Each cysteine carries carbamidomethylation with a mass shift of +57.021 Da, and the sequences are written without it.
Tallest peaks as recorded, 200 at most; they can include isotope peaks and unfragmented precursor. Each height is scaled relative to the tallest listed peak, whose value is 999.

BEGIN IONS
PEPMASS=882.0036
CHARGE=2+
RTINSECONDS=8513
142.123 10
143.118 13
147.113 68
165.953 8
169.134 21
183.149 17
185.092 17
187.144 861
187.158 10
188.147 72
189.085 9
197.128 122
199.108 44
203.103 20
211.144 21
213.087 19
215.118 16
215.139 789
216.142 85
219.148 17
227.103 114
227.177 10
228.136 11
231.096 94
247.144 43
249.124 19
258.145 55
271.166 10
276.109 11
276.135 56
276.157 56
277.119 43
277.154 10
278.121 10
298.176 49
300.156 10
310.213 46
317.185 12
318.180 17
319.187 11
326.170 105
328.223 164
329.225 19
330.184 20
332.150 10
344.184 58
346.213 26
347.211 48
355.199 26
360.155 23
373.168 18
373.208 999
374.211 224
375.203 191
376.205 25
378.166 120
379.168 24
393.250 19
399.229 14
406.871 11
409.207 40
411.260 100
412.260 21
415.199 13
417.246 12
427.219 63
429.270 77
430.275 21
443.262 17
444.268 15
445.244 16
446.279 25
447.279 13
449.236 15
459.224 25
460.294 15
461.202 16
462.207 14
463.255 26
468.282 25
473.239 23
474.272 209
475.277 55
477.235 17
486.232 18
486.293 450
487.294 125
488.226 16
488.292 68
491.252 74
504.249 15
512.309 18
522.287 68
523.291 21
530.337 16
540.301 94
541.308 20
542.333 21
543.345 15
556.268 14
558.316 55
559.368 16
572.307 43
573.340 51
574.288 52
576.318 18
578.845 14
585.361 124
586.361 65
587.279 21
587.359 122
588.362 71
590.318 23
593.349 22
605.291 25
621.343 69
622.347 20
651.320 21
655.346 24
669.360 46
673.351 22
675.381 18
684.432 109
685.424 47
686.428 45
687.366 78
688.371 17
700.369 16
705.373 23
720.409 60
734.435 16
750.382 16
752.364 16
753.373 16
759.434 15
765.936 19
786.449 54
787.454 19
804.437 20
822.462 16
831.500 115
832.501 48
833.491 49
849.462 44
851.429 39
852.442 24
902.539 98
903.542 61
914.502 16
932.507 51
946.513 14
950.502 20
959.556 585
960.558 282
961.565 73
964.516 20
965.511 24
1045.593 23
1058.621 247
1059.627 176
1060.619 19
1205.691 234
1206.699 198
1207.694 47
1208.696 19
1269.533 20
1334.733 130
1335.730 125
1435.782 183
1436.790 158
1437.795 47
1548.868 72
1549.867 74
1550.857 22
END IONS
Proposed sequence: TILTEFVGAFVVLPEK
Confidence: 99%
Mods: none
Calculated monoisotopic mass: 1761.9917 Da
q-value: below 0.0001
Stretches of unproven order: T1-I2
Labelled peaks: 373.21: y3, 187.14: a2, 215.14: b2, 959.56: y9, 486.29: y4, 960.56: y9 isotope, 1058.62: y10, 1205.69: y11, 374.21: y3 isotope, 1206.70: y11 isotope, 375.20: int(FVGA), 1435.78: y13, 1059.63: y10 isotope, 328.22: b3, 1436.79: y13 isotope, 1334.73: y12, 1335.73: y12 isotope, 487.29: y4 isotope, 585.36: y5, 197.13: b2-18, 378.17: int(TEF), 831.50: y7, 227.10: int(PE), 684.43: y6, 326.17: int(LTE-18), 411.26: b4-18, 902.54: y8, 540.30: b5-18, 231.10: int(TE), 216.14: b2 isotope, 687.37: b6-18, 429.27: b4, 1549.87: y14 isotope, 491.25: int(LTEF), 961.57: y9 2nd isotope, 188.15: a2 isotope, 1548.87: y14, 147.11: y1, 586.36: y5 isotope, 903.54: y8 isotope, 344.18: int(LTE), 276.14: int(GAF), 276.16: y2, 558.32: b5, 258.15: y2-18, 786.45: b7-18, 932.51: b9, 832.50: y7 isotope, 1437.80: y13 2nd isotope, 1207.69: y11 2nd isotope, 310.21: b3-18, 199.11: int(PE-28), 277.12: int(EF), 247.14: int(FV), 346.21: int(FVV), 355.20: y3-18, 376.21: int(FVGA) isotope, 468.28: y4-18, 379.17: int(TEF) isotope, 360.16: int(TEF-18), 705.37: b6, 430.28: b4 isotope, 211.14: int(LP), 412.26: b4-18 isotope, 203.10: int(TE-28), 541.31: b5-18 isotope, 249.12: int(EF-28), 787.45: b7-18 isotope, 1208.70: y11 3rd isotope, 213.09: int(TE-18), 329.23: b3 isotope, 765.94: y14-18^2+, 688.37: b6-18 isotope, 183.15: int(LP-28), 443.26: y8-17^2+, 219.15: int(FV-28), 318.18: int(AFV), 477.24: int(TEFV), 914.50: b9-18, 417.25: int(AFVV), 228.14: int(VGA), 278.12: int(EF) isotope, 227.18: int(IL)

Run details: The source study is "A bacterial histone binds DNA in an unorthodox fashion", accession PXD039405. The digestion used trypsin. For these spectra the fragmentation method was HCD.